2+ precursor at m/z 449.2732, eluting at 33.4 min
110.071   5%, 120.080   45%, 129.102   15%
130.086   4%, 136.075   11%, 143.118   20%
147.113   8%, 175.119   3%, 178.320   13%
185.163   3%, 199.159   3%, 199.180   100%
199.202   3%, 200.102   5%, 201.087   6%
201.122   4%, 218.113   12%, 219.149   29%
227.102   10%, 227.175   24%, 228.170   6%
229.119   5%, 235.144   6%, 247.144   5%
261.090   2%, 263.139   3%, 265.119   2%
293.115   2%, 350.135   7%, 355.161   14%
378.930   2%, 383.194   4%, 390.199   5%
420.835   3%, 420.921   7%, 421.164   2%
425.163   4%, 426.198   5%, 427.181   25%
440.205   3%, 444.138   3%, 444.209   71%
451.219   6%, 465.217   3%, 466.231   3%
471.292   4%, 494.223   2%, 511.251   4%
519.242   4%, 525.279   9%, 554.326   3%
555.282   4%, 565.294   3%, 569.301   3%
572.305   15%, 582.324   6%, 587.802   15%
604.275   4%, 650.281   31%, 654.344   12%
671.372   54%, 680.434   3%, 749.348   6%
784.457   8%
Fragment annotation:
  218.113 y_2 +QA
  444.209 y_4 +PE
  572.305 y_5 +K
  671.372 y_6 +V
  784.457 y_7 +I
  227.175 b_2 +LI
  680.434 b_6
  200.102 y_2-H2O
  201.087 y_2-NH3
  426.198 y_4-H2O
  427.181 y_4-NH3
  555.282 y_5-NH3
  654.344 y_6-NH3
  199.180 a_2
  227.102 internal PE
  228.170 internal VK
  355.161 internal PEQ
Best match: LIVKPEQA 0.99
Modifications: none
Precursor error: -1.4 ppm
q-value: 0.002
Termini: one end was not made by the enzyme

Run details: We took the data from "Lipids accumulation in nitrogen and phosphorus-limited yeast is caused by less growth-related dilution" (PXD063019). The study's record names Yarrowia lipolytica and Rhodotorula toruloides. The sample: strain: IFO0880; material: cells; method: label-free data-dependent acquisition, Orbitrap Fusion Lumos. Proteolysis: trypsin. Note that fragmentation was by HCD.